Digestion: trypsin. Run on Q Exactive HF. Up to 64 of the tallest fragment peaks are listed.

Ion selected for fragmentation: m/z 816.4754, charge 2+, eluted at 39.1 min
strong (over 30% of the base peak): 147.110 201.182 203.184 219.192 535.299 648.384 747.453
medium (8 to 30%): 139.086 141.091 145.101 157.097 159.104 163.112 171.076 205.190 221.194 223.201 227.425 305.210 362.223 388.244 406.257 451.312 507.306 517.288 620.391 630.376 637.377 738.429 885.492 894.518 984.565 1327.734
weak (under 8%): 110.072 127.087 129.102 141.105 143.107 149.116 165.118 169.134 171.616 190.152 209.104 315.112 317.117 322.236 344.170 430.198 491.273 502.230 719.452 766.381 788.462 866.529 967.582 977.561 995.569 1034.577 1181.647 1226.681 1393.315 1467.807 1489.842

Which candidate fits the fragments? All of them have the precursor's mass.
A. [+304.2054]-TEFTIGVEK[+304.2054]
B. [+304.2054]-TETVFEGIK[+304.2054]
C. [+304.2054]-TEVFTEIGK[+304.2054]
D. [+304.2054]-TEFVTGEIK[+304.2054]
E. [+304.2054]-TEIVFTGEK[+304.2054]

E
Matches among the b and y ions: 5 for A, 5 for B, 5 for C, 5 for D and 13 for E.

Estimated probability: 99%
Peak identities:
- 451.312: y1
- 637.377: y3
- 738.429: y4
- 885.492: y5
- 984.565: y6
- 1226.681: y8
- 406.257: b1
- 535.299: b2
- 648.384: b3
- 747.453: b4
- 894.518: b5
- 995.569: b6
- 1181.647: b8
- 517.288: b2-H2O
- 630.376: b3-H2O
- 977.561: b6-H2O
- 1034.577: b7-H2O
- 507.306: a2
- 620.391: a3
- 719.452: a4
- 866.529: a5
- 305.210: tag ion